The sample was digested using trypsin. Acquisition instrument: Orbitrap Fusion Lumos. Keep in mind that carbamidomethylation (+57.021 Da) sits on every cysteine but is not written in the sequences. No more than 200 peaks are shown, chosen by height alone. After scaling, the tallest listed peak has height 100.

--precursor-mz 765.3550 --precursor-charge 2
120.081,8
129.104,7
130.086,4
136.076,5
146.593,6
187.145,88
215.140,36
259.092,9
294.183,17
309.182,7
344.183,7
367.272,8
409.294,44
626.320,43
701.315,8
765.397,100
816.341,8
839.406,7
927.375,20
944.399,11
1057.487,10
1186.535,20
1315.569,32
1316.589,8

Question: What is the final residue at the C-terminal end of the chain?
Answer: K (lysine).

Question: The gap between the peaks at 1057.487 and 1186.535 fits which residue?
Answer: Taking the difference yields 129.048, in agreement with glutamate (E), residue mass 129.043.

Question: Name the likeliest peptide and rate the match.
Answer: TLEELQDEYDFK (prob. 99%)

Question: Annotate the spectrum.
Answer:
120.081	Imm-F
129.104	y1-H2O
130.086	y1-NH3
136.076	Imm-Y
187.145	a2
215.140	b2
259.092	internal EE
294.183	y2
344.183	b3
701.315	y5
816.341	y6
927.375	y7-NH3
944.399	y7
1057.487	y8
1186.535	y9
1315.569	y10

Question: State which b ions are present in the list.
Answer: b2 and b3.

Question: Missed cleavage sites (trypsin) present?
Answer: There are none.

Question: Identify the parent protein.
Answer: Signal transducer and activator of transcription 1 (Stat1, P42225), residues 162 to 173.